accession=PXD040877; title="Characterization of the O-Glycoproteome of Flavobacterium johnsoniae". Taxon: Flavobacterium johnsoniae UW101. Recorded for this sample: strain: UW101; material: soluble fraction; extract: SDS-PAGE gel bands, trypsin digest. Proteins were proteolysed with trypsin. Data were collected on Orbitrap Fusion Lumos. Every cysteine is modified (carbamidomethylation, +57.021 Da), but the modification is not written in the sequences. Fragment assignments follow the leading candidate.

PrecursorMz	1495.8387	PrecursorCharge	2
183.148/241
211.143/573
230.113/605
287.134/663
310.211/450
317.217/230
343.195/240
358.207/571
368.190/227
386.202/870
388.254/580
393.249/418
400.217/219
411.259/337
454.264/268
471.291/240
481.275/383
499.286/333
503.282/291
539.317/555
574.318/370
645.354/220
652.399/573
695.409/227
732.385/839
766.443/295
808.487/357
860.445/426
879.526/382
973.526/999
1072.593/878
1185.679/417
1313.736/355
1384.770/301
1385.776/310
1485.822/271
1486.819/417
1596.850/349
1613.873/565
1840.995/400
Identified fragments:
317.217  y3
388.254  y4
503.282  y5
574.318  y6
645.354  y7
732.385  y8
860.445  y9
973.526  y10
1072.593  y11
1185.679  y12
1313.736  y13
1384.770  y14
1485.822  y15
1613.873  y16
1840.995  y18
230.113  b2
287.134  b3
386.202  b4
499.286  b5
808.487  b8
1596.850  y16-NH3
368.190  b4-H2O
481.275  b5-H2O
358.207  a4
471.291  a5
183.148  internal LP-CO
211.143  internal LP
310.211  internal VLP
343.195  internal TQI
400.217  internal LQSA
411.259  internal PLVT
539.317  internal PLVTQ
652.399  internal PLVTQI
1385.776  y14 isotope
1486.819  y15 isotope
Sequence: TQGVLPLVTQINIQTAQIVLQSAADAGIK
Confidence in the match: 99%
Alternative assignments: -
Formula: C132H228N36O42
Precursor mass error: -6.1 ppm
Share of listed intensity explained: 91%
Cleavages seen: 20 of 28
Protein: 2-keto-3-deoxy-phosphogluconate aldolase (Fjoh_0670, A5FM63)
Organism: Flavobacterium johnsoniae
Residues whose order the peaks leave open: T1-Q2, P6-V8, T9-I11, N12-I13, G27-K29